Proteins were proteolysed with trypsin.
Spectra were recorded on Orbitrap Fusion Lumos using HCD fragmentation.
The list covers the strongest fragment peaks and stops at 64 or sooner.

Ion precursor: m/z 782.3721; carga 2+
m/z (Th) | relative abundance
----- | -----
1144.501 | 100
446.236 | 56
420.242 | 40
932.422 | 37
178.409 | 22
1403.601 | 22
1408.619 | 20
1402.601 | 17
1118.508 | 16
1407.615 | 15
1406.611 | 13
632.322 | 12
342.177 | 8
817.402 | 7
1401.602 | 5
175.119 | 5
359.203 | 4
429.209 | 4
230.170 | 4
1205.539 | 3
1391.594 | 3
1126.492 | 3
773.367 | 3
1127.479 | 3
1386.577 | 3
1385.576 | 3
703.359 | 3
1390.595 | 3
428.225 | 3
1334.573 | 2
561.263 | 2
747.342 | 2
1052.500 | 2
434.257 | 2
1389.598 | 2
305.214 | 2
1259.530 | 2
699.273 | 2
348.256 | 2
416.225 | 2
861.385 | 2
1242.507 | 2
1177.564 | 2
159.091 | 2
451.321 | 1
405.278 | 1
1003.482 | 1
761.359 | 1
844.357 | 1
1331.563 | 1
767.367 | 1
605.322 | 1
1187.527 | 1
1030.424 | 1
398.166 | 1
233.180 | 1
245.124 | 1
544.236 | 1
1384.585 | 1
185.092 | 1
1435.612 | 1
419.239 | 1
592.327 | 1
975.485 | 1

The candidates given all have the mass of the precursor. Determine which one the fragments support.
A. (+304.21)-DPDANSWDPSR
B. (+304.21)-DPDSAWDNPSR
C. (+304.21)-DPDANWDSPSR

(+304.21)-DPDANWDSPSR, option C.

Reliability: 0.99
Annotated peaks: 159.091 is imm W, 175.119 is y_1, 185.092 is SP internal, 245.124 is y_2-17, 305.214 is whole tag, 342.177 is y_3-17, 359.203 is y_3, 398.166 is PDAN internal, 420.242 is b_1, 428.225 is y_4-18, 429.209 is y_4-17, 446.236 is y_4, 544.236 is y_5-17, 561.263 is y_5, 632.322 is b_3, 699.273 is PDANWD internal, 703.359 is b_4, 747.342 is y_6, 773.367 is precursor-18^2, 817.402 is b_5, 844.357 is y_7-17, 861.385 is y_7, 932.422 is y_8, 975.485 is a_6, 1003.482 is b_6, 1030.424 is y_9-17, 1118.508 is b_7, 1126.492 is y_10-18, 1127.479 is y_10-17, 1144.501 is y_10, 1187.527 is b_8-18, 1205.539 is b_8